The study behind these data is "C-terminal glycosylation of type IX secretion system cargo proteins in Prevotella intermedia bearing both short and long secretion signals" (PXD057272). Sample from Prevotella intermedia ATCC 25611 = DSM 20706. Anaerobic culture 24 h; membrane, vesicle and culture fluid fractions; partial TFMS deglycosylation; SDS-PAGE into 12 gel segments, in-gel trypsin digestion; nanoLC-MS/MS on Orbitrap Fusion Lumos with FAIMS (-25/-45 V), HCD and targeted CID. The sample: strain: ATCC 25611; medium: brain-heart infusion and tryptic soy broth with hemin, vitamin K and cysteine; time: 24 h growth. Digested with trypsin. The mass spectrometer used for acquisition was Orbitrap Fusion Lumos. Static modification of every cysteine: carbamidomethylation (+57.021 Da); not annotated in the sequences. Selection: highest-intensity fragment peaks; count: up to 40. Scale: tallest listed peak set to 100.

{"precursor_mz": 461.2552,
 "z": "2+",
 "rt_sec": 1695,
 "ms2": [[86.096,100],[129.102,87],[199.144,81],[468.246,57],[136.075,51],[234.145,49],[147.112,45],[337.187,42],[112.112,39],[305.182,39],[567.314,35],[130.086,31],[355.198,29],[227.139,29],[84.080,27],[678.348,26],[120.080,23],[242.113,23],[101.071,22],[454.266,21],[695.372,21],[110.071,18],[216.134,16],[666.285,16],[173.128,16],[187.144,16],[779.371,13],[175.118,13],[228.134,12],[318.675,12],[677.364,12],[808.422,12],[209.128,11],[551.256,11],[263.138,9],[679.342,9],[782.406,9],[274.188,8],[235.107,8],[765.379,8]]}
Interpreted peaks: 147.112 y_1, 234.145 y_2, 305.182 y_3, 468.246 y_4, 567.314 y_5, 695.372 y_6, 782.406 y_7, 227.139 b_2, 355.198 b_3, 454.266 b_4, 129.102 y_1-H2O, 130.086 y_1-NH3, 216.134 y_2-H2O, 677.364 y_6-H2O, 678.348 y_6-NH3, 765.379 y_7-NH3, 209.128 b_2-H2O, 337.187 b_3-H2O, 112.112 a_1, 199.144 a_2, 228.134 internal QV, 235.107 internal YA, 263.138 internal VY, 84.080 Imm-K-NH3, 86.096 Imm-L/I, 101.071 Imm-Q, 136.075 Imm-Y
Plausible peptides:
1) [+26.0157]-LSQVYASK	0.90
Modified residues: an acetaldehyde adduct on the N-terminus | Monoisotopic mass: 920.4967 Da | Mass error: -1.0 ppm | Explained intensity: 83% | Bonds covered: 7 of 7 | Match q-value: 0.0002 | Order not fixed by the main ion series: none